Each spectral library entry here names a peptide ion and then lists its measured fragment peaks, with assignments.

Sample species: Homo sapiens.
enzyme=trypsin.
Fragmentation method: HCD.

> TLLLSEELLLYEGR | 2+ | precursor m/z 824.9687
175.121 42 y1
187.146 531 a2
199.182 101 LL-28 internal
215.141 880 b2
227.177 72 LL internal
232.142 185 y2
283.204 62
310.216 51 b3-18
328.226 568 b3
346.129 36 SEE internal
361.186 166 y3
397.248 35
413.206 37
413.314 29 a4
423.299 30 b4-18
441.310 73 b4
459.212 45 LSEE internal
524.251 473 y4
526.292 34
554.286 31
572.301 57
637.336 417 y5
655.337 47
667.367 40
685.384 62
750.419 387 y6
768.422 90 b7-18
786.430 56 b7
798.469 45
863.505 303 y7
881.509 74 b8-18
899.517 48 b8
992.550 290 y8
994.576 29
1121.593 281 y9
1190.616 44 y10-18
1208.627 999 y10
1303.715 27
1321.711 526 y11
1434.797 172 y12
ID confidence: near certain

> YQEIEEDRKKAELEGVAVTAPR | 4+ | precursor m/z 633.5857
175.119 52 y1
181.097 243
215.139 41
255.145 90 y2-17
272.172 100 y2
275.102 96 b2-17
292.129 270 b2
343.208 194 y3
421.171 85 b3
444.256 999 y4
543.324 526 y5
614.361 633 y6
630.656 50
639.988 52 b16^3+
663.667 43 b17^3+
671.352 51
704.719 42
726.869 47
735.873 57
741.396 61
747.399 254 y20^3+
764.385 51
770.450 160 y8
784.412 79
790.085 63 y21^3+
791.390 42
799.918 55
804.914 41
813.918 173
849.438 148
869.435 77
877.948 37
878.448 54
881.430 49 b14^2+
899.489 78 y9
904.954 53
909.945 182 b15^2+
945.479 55
959.479 252 b16^2+
994.997 339 b17^2+
ID confidence: near certain

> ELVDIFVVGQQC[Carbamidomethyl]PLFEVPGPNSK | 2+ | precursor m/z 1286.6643
243.134 25 b2
328.187 26 LVD internal
376.187 34 DIF internal
439.220 43 b4-18
445.241 53 y4
457.230 73 b4
475.256 53 VDIF internal
502.263 47 y5
542.320 26 a5
552.304 40 b5-18
570.314 64 b5
574.324 33
581.305 57 y6-18
588.340 36
599.315 999 y6
604.298 43
618.314 26
698.383 156 y7
703.367 70
717.382 124 b6
798.441 36 b7-18
802.436 48
816.451 147 b7
827.427 60 y8
915.520 65 b8
974.495 48 y9
1059.494 61
1158.563 36
1184.633 137 y11
1344.664 107 y12
1388.688 30 b12
1455.699 32 y13-17
1472.722 54 y13
1583.758 27 y14-17
1600.783 32 y14
1640.781 27 y15-17
1657.802 270 y15
1756.872 136 y16
1855.940 49 y17
2003.010 40 y18
ID confidence: near certain